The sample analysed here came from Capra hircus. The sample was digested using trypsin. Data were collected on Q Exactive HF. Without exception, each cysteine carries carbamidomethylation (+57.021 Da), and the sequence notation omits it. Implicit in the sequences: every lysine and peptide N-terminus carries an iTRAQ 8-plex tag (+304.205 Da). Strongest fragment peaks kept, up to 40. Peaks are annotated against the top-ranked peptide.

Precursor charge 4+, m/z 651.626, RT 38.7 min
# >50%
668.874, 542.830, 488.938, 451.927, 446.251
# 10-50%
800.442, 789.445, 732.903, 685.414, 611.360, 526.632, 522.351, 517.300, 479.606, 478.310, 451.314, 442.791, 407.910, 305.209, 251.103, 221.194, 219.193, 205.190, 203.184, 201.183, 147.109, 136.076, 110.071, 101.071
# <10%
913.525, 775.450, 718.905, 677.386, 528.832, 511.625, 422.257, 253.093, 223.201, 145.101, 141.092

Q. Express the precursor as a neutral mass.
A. The calculation (m/z − 1.00728) × 4 returns 2602.475 Da.

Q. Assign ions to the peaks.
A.
451.314  y1
522.351  y2
685.414  y3
800.442  y4
913.525  y5
442.791  b2 2+
478.310  b3 2+
542.830  b4 2+
611.360  b5 2+
407.910  b5 3+
668.874  b6 2+
446.251  b6 3+
732.903  b7 2+
488.938  b7 3+
789.445  b8 2+
526.632  b8 3+
253.093  int HD
101.071  immonium Q
110.071  immonium H
136.076  immonium Y
305.209  intact tag

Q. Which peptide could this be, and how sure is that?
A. FKAEHDQLLLN[Deamidated]YAK
Probability correct: 99%

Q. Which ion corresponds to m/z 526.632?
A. The peak at m/z 526.632 is assigned to b8 3+, which represents the first 8 residues (FKAEHDQL), charge 3+.

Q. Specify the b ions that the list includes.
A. b2, b3, b4, b5, b6, b7 and b8.

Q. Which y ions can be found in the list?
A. y1, y2, y3, y4 and y5.

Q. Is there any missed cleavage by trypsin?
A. 1, located after K2.